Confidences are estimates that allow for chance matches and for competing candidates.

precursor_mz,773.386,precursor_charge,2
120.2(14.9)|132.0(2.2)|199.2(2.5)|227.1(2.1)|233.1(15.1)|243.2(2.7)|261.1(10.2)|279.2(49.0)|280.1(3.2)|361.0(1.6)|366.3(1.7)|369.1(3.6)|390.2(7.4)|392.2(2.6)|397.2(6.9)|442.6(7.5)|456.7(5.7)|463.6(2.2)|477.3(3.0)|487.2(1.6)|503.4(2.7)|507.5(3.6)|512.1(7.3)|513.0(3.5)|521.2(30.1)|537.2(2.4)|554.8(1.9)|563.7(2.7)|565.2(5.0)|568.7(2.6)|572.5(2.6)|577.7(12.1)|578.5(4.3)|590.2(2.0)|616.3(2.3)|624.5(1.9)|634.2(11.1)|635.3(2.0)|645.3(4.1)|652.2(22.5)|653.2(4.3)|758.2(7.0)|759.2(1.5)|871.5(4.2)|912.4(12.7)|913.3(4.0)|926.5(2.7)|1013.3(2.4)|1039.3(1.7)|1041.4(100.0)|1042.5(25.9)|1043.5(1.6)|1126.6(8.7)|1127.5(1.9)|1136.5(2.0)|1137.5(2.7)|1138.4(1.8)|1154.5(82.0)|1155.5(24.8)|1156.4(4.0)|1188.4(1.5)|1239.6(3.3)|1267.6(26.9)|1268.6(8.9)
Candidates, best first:
  DSGHPASPYEIIFL 99%
Chemical formula: C72H104N16O22
Calculated mass: 1544.7511 Da
Cleavages seen: 8 of 13
Peptide ends: one end was not made by the enzyme
Matched peaks:
* 1041.4 = b10
* 1154.5 = b11
* 279.2 = y2
* 521.2 = b10++
* 1267.6 = b12
* 1042.5 = b10 13C
* 1155.5 = b11 13C
* 652.2 = b7
* 120.2 = F immonium
* 912.4 = b9
* 577.7 = b11++
* 634.2 = b7-H2O or y5
* 261.1 = y2-H2O
* 1126.6 = a11
* 397.2 = b4
* 565.2 = b6
* 653.2 = b7 13C
* 913.3 = b9 13C
* 369.1 = a4
* 1239.6 = a12
* 1137.5 = b11-NH3
* 392.2 = y3
* 537.2 = a6
* 616.3 = y5-H2O
* 132.0 = y1
* 1136.5 = b11-H2O
* 1138.4 = b11-NH3 13C

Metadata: The sample originates from Sus scrofa domesticus. The study asks which proteins in seminal plasma extracellular vesicles relate to sperm motility in boars. Eight Duroc boars were split into high and low sperm motility groups (four each), and vesicle proteomes were compared by label-free LC-MS/MS alongside whole-transcriptome sequencing. Extracellular vesicles isolated by differential ultracentrifugation and 0.22 µm filtration; lysed in 8 M urea, trypsin digested; nano-LC C18 75 min gradient on UltiMate 3000 coupled to Orbitrap Fusion Lumos, positive mode, data-dependent acquisition. Sample conditions: strain: Duroc; material: seminal plasma extracellular vesicles; method: nano-LC C18, Orbitrap Fusion Lumos, positive mode, data-dependent acquisition. Proteolytic enzyme: trypsin. Fragmentation technique: HCD. Fragment tolerance: 0.5 m/z.